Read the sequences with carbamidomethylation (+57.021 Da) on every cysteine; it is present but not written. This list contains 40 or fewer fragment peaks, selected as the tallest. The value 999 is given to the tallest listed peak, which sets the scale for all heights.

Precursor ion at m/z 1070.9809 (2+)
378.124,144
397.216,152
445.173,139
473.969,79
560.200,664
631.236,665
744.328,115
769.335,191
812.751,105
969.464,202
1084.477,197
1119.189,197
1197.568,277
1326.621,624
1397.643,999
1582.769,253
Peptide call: (pyro)-QAFDDAIAELDSLNEESYK (0.99)
Modified residues: cyclisation to pyroglutamate on the N-terminus | Monoisotopic mass: 2139.9484 Da | Error: -0.5 ppm | Bonds covered: 10 of 18 | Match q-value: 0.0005
Interpreted peaks:
- y12, 1397.643
- b6, 631.236
- b5, 560.200
- y11, 1326.621
- y10, 1197.568
- y8, 969.464
- y9, 1084.477
- y6, 769.335
- y3, 397.216
- b4, 445.173
- b7, 744.328

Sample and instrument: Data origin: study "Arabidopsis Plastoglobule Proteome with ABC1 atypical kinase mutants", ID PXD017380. Source organism: Arabidopsis thaliana. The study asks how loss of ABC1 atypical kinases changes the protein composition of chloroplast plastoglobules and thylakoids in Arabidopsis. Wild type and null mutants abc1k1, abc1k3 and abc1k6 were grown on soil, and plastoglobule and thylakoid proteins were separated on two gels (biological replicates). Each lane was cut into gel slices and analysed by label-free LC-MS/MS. Experimental condition: strain: Col-0; time: 2.5 weeks growth; medium: soil, 16 hour photoperiod. Digestion was done with trypsin. Instrument used: Q Exactive.